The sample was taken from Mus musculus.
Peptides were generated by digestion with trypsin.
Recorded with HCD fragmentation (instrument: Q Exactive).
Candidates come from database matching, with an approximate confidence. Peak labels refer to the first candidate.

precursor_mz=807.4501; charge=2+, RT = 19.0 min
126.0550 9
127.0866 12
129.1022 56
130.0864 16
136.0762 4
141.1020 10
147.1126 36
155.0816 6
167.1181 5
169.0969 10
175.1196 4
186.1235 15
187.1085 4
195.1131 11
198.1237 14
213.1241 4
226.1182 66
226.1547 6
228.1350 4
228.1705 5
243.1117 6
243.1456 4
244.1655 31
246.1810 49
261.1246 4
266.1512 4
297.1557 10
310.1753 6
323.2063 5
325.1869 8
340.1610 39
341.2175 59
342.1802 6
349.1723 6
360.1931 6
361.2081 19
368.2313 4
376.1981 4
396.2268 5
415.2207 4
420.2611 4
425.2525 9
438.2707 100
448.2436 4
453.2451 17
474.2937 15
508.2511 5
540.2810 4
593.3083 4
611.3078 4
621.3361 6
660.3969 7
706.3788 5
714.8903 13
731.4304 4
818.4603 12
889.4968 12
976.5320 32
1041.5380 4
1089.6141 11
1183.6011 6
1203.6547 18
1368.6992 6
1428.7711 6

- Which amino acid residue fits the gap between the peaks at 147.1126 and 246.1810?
  The separation is 99.0684, consistent with valine (V) at residue mass 99.0684.

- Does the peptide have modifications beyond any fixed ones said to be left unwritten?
  No reportable modification.

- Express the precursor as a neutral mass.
  The m/z less the proton mass (1.00728), all multiplied by 2, is 1612.886 Da.

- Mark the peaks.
  y1-H2O = 129.1022 | y1-NH3 = 130.0864 | y1 = 147.1126 | b2-NH3 = 169.0969 | b2 = 186.1235 | y2-H2O = 228.1705 | y2 = 246.1810 | b3-NH3 = 266.1512 | int(PQN) = 340.1610 | y3 = 361.2081 | int(SVLD) = 415.2207 | int(PQNL) = 453.2451 | y4 = 474.2937 | b5-NH3 = 508.2511 | int(PQNLS) = 540.2810 | b6-NH3 = 621.3361 | y6 = 660.3969 | y14-NH3++ = 706.3788 | y14++ = 714.8903 | y7 = 731.4304 | y8 = 818.4603 | y9 = 889.4968 | y10 = 976.5320 | b11 = 1041.5380 | y11 = 1089.6141 | y12 = 1203.6547 | b14 = 1368.6992 | y14 = 1428.7711

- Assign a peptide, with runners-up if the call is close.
  GKPQNLSASASVLDVK (confidence 99%)